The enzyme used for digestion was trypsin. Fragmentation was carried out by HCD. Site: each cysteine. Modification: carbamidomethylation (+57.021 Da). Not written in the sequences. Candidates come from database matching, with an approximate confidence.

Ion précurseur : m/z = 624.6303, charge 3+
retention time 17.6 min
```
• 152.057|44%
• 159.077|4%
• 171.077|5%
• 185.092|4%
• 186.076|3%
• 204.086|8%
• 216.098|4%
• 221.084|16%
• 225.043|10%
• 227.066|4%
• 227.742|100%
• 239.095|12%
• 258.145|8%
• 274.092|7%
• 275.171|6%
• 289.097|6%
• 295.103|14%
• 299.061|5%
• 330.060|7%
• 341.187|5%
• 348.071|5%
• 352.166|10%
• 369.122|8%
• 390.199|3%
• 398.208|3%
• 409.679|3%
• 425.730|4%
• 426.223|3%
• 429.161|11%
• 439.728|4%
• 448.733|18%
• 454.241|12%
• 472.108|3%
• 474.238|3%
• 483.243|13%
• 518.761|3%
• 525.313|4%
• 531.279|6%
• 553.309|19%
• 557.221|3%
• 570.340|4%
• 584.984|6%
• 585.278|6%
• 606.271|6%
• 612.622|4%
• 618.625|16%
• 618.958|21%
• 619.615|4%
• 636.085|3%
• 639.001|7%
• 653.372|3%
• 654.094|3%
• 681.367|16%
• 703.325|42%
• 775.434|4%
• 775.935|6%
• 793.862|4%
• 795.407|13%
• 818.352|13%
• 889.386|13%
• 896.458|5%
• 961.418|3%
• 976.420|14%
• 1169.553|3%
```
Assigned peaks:
ion	m/z
int. SA	159.077
int. PS	185.092
int. NT	216.098
y2-NH3	258.145
y2	275.171
b6^2	341.187
y6^2	352.166
y3	390.199
b7^2	398.208
y7^2	409.679
int. DPSE	429.161
b8-H2O^2	439.728
b8^2	448.733
b4	454.241
b9-H2O^2	483.243
b10-H2O^2	518.761
a5	525.313
b5	553.309
int. PSEDQ	557.221
b11^2	585.278
y5	606.271
prec-H2O^3	618.625
prec-NH3^3	618.958
a6	653.372
b6	681.367
y6	703.325
b7	795.407
y7	818.352
y8	889.386
b8	896.458
y9	976.420
b11	1169.553
Proposed peptide: RPEAVQNTSADPSEDQK (firm, 99%)
Chemical formula: C75H122N24O32
Monoisotopic mass: 1870.8657 Da
Mass error: +1.8 ppm
Explained intensity: 49%
Bonds covered: 11 of 16
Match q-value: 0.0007
Neutral mass: 1870.869 Da
Residues the ladder does not order: R1-A4, S13-E14, Q16-K17